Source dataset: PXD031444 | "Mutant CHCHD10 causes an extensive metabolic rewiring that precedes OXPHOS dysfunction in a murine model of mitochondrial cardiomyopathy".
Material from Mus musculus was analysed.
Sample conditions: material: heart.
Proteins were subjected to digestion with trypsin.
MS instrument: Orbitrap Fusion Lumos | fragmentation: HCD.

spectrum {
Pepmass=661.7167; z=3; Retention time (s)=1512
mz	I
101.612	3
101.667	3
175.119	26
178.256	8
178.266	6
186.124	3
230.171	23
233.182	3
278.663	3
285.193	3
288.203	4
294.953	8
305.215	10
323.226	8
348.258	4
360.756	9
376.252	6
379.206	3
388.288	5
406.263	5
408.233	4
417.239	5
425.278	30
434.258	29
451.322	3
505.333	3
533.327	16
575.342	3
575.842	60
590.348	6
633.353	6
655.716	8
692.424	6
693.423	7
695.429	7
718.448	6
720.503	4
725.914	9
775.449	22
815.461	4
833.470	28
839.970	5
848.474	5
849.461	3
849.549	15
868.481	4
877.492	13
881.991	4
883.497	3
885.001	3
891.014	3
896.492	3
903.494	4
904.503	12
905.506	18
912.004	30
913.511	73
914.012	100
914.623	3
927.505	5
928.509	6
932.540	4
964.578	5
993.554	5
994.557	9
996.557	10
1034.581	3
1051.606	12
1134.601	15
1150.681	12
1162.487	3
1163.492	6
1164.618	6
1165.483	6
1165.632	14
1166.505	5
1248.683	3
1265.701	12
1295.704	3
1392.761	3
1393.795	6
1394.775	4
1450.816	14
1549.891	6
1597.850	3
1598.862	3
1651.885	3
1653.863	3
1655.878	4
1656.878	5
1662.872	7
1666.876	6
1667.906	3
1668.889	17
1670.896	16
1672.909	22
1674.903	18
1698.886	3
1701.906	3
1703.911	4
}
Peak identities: 175.119 [y1] | 288.203 [y2] | 720.503 [y3] | 360.756 [y3^2] | 849.549 [y4] | 425.278 [y4^2] | 964.578 [y5] | 1051.606 [y6] | 1150.681 [y7] | 575.842 [y7^2] | 1265.701 [y8] | 633.353 [y8^2] | 718.448 [b4] | 833.470 [b5] | 417.239 [b5^2] | 932.540 [b6] | 1134.601 [b8] | 848.474 [b10^2] | 1034.581 [y6-NH3] | 1248.683 [y8-NH3] | 815.461 [b5-H2O] | 408.233 [b5-H2O^2] | 839.970 [b10-NH3^2] | 655.716 [p-H2O^3] | 305.215 [intact tag]
Ranking:
1) EVGK[TMTpro]DVSDEK[TMTpro]LR	secure, 99%
Modifications: a TMTpro tag on K4 and a TMTpro tag on K10 | Molecular formula: C73[13C]14H149N19[15N]4O28 | Calculated monoisotopic mass: 1982.1293 Da | Mass error: -0.5 ppm | Backbone bonds with an ion: 8 of 11 | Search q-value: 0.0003 | Source protein: Citrate synthase, mitochondrial (Cs, Q9CZU6) | Location: 318-329 | Observed mass: 1982.128 Da | Stretches of unproven order: E1-K4